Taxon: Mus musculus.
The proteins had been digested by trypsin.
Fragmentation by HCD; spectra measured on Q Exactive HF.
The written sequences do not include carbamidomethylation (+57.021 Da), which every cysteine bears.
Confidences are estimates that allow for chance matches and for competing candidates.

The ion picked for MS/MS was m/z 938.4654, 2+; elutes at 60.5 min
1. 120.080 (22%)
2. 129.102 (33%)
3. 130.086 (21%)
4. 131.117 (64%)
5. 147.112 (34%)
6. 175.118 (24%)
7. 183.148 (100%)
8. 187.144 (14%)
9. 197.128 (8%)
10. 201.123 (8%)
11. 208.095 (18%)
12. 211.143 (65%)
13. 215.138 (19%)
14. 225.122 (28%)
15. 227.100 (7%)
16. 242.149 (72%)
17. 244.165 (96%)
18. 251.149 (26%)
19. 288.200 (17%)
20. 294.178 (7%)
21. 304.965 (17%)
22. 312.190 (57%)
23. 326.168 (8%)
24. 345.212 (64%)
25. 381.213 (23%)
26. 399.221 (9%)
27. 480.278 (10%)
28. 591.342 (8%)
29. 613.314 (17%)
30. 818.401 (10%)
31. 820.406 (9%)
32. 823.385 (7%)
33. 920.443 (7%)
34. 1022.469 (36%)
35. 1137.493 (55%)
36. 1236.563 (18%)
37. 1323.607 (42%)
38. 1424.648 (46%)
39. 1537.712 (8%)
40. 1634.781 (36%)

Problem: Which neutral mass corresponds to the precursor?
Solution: First m/z − 1.00728, then × 2: 1874.916 Da.

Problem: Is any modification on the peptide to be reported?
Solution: Modifications to report: none.

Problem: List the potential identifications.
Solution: LQPLTSVDSDNDFVTPK (near certain, 99%)

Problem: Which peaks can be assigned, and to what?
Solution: y1 at 147.112, y2 at 244.165, y3 at 345.212, y5 at 591.342, y7 at 820.406, y9 at 1022.469, y10 at 1137.493, y11 at 1236.563, y12 at 1323.607, y13 at 1424.648, y14 at 1537.712, y15 at 1634.781, b2 at 242.149, y1-H2O at 129.102, y1-NH3 at 130.086, b2-NH3 at 225.122, int PL-CO at 183.148, int LT-CO at 187.144, int LT-H2O at 197.128, int VT at 201.123, int PL at 211.143, int LT at 215.138, int PLT-H2O at 294.178, int PLT at 312.190, int PLTS at 399.221, int PLTSVD at 613.314, immonium F at 120.080

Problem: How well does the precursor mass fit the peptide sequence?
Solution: Theory gives m/z 938.4704; the error is then -5.3 ppm.

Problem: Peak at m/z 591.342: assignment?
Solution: The annotation at m/z 591.342 is y5, which stands for the last 5 residues (FVTPK), charge 1+.

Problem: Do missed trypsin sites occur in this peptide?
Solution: Count: 0.

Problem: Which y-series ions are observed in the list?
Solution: y1, y2, y3, y5, y7, y9, y10, y11, y12, y13, y14 and y15.